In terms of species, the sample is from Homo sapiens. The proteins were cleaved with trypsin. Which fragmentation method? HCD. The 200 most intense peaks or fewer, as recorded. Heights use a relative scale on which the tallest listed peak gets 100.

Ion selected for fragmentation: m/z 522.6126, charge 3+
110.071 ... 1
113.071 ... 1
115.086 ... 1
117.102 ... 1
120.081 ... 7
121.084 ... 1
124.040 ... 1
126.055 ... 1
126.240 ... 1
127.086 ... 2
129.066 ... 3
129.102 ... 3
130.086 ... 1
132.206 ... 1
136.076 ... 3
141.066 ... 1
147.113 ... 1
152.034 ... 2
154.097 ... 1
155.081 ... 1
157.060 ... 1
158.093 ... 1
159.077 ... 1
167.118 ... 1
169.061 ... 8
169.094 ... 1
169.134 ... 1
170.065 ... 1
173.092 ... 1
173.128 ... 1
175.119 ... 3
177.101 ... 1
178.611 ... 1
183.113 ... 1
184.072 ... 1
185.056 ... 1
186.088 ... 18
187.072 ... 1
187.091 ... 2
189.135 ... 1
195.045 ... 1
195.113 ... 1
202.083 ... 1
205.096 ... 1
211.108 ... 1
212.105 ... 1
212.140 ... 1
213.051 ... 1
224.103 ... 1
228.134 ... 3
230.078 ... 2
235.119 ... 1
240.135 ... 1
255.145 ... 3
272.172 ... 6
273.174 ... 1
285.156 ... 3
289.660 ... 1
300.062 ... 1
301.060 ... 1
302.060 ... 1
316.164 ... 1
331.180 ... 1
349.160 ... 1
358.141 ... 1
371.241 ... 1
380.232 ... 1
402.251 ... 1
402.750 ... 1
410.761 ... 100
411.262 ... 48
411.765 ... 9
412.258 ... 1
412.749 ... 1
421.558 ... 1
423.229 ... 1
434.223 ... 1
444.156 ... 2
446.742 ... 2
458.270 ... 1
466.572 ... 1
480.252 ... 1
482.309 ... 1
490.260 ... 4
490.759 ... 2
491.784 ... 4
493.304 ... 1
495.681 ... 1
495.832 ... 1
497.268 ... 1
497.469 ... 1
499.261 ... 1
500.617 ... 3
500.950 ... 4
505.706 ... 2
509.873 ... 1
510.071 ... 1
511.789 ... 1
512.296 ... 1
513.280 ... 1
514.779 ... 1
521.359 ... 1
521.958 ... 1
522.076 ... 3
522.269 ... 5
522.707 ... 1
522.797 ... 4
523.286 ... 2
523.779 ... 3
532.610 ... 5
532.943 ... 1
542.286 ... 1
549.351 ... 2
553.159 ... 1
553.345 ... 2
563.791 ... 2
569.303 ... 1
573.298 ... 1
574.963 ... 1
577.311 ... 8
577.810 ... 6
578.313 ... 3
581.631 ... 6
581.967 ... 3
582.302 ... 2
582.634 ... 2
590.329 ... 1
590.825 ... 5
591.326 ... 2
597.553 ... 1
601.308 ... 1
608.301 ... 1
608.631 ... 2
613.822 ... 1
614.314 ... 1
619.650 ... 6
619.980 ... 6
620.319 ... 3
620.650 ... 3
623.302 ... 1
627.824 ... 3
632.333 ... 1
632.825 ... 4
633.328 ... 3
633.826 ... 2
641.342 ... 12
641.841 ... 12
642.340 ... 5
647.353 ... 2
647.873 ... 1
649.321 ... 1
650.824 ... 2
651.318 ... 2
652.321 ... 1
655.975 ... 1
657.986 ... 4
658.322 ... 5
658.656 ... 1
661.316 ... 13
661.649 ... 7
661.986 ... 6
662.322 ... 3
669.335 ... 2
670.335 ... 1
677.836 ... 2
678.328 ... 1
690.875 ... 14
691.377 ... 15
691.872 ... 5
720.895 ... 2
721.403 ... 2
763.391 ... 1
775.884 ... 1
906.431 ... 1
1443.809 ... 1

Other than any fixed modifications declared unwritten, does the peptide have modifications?
Yes, it is modified: methylation on R9.

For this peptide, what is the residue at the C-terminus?
Arginine (R)

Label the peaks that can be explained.
175.119 y1, 272.172 y2, 482.309 y4, 553.345 y5, 410.761 y7++, 511.789 y9++, 577.311 y10++, 641.342 y11++, 690.875 y12++, 186.088 b2, 285.156 b3, 255.145 y2-NH3, 402.251 y7-NH3++, 632.333 y11-H2O++, 632.825 y11-NH3++, 169.061 b2-NH3, 158.093 a2, 228.134 int(QV), 549.351 int(PR[Methyl]API), 170.065 b2-NH3 iso1, 187.091 b2 iso1, 273.174 y2 iso1, 411.262 y7++ iso1, 411.765 y7++ iso2, 512.296 y9++ iso1, 577.810 y10++ iso1, 578.313 y10++ iso2, 633.328 y11-NH3++ iso1, 633.826 y11-NH3++ iso2, 641.841 y11++ iso1, 642.340 y11++ iso2, 691.377 y12++ iso1, 691.872 y12++ iso2

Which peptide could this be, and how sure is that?
GQVQMSDPR[Methyl]APIPR
Match confidence: firm

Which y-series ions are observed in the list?
y1, y2, y4, y5, y7, y9, y10, y11 and y12.

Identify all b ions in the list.
b2 and b3.

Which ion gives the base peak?
For m/z 410.761, the assignment is y7++: the last 7 residues (PRAPIPR), charge 2+.

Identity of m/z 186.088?
The identity of the m/z 186.088 peak is b2: the first 2 residues (GQ), charge 1+.